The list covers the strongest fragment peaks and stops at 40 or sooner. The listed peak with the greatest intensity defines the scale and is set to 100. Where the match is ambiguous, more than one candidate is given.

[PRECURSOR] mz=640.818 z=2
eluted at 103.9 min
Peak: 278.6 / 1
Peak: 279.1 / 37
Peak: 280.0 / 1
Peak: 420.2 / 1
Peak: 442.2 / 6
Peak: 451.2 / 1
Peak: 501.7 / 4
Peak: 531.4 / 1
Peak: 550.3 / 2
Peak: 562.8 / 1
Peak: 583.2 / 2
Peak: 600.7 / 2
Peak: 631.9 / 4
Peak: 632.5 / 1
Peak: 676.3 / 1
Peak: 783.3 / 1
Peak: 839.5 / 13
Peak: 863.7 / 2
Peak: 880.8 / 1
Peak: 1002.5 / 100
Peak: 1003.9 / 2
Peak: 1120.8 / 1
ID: [+304.2071]-AWNYYPY
Conf.: firm
Modified residues: a TMTpro tag on the N-terminus | Explained intensity: 85% | Backbone bonds with an ion: 2 of 6 | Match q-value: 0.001 | Source protein: Cytoplasmic phosphatidylinositol transfer protein 1 (Pitpnc1, Q8K4R4) | Residues: 86-92 | Organism: Mus musculus | Measured neutral mass: 1279.621 Da | Cleavage: one end was not made by the enzyme
Assignments: 279.1 [y2], 442.2 [y3], 839.5 [b4], 1002.5 [b5], 631.9 [parent-H2O++]

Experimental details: Sample source (organism): Mus musculus. Proteomics part of a multi-omics study of retinal aging across nine genetically diverse mouse strains (C57BL/6J, 129S1/SvImJ, NZO/HlLtJ, WSB/EiJ, CAST/EiJ, PWK/PhJ, NOD/ShiLtJ, A/J, BALB/cJ) at 4, 12 and 18+ months in both sexes. Retinal samples were randomized into TMTpro 16-plex multiplexes with a pooled carrier channel, so each run mixes strains and ages. Sample conditions: material: retina; mixed conditions: nine mouse strains at 4, 12 and 18 months, both sexes, plus pooled carrier channel. The protein sample was treated with trypsin for digestion. Acquisition: CID on Orbitrap Eclipse. The fragment scans are low resolution (about ±0.5 m/z).